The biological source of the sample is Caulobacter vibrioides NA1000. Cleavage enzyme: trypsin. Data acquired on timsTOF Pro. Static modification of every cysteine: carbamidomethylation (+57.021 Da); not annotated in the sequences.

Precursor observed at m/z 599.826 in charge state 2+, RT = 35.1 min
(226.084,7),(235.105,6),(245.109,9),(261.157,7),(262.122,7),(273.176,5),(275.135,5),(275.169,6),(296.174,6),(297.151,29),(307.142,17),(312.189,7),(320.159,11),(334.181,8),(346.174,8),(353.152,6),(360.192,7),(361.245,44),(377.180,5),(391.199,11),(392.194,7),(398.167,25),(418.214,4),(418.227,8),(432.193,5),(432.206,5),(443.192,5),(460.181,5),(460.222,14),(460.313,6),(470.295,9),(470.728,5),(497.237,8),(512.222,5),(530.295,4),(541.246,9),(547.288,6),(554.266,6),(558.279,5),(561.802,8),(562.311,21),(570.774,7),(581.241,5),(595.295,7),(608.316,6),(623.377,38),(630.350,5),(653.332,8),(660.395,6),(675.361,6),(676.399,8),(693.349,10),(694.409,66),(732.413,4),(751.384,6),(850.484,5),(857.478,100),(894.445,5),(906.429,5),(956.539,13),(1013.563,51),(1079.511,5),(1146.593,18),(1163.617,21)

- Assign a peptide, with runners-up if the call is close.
  GQGVYAYVTLK (99%)

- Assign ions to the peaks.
    361.245 y3
  460.313 y4
  623.377 y5
  312.189 y5^2+
  694.409 y6
  857.478 y7
  956.539 y8
  1013.563 y9
  676.399 y6-H2O
  562.311 y10-H2O^2+
  226.084 b3-NH3
  235.105 int YA
  320.159 int GVY
  391.199 int GVYA
  398.167 int YAY
  497.237 int VYAY

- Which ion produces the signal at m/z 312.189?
  Ion y5^2+ is the peak at m/z 312.189: the last 5 residues (YVTLK), charge 2+.

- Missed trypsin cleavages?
  Zero missed sites.

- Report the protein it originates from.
  Acetyl-coenzyme A synthetase (acsA, Q9A2I0), residues 555 to 565.

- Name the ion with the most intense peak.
  The peak at m/z 857.478 comes from y7, that is, the last 7 residues (YAYVTLK), charge 1+.